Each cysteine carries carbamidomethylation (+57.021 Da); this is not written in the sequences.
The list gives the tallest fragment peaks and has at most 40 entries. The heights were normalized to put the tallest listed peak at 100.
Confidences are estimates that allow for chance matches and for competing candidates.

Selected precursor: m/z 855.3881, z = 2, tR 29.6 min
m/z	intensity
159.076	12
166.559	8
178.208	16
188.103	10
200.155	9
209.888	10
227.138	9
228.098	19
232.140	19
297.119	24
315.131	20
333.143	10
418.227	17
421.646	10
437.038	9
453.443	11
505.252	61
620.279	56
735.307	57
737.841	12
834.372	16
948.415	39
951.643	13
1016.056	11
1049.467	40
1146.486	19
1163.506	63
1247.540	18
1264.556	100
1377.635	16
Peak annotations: {"232.140": "y2 +GR", "505.252": "y4 +SW", "620.279": "y5 +D", "735.307": "y6 +N[+0.9840]", "834.372": "y7 +V", "948.415": "y8 +N", "1049.467": "y9 +T", "1163.506": "y10 +N", "1264.556": "y11 +T", "1377.635": "y12 +I", "159.076": "b2 +GT", "333.143": "b4 +SS", "1146.486": "y10-17", "1247.540": "y11-17", "228.098": "b3-18", "315.131": "b4-18"}
Interpretation: GTSSITNTNVN[+0.9840]DSWGR (99%)
PTMs: deamidation on N11; Matched intensity: 77%; Bond coverage: 11 of 15; Protein: Conserved repeat domain protein (Fjoh_2687, A5FGF2); Protein positions: 512-527; Protein's organism: Flavobacterium johnsoniae; Order taken from the database: G1-T2, S13-W14, G15-R16

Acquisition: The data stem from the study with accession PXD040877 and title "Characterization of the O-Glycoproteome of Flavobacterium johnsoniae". The material is from Flavobacterium johnsoniae UW101. The sample: strain: UW101; extract: SDS-PAGE gel bands, trypsin digest. Digestion protease: trypsin. Mass spectrometer: Orbitrap Fusion Lumos.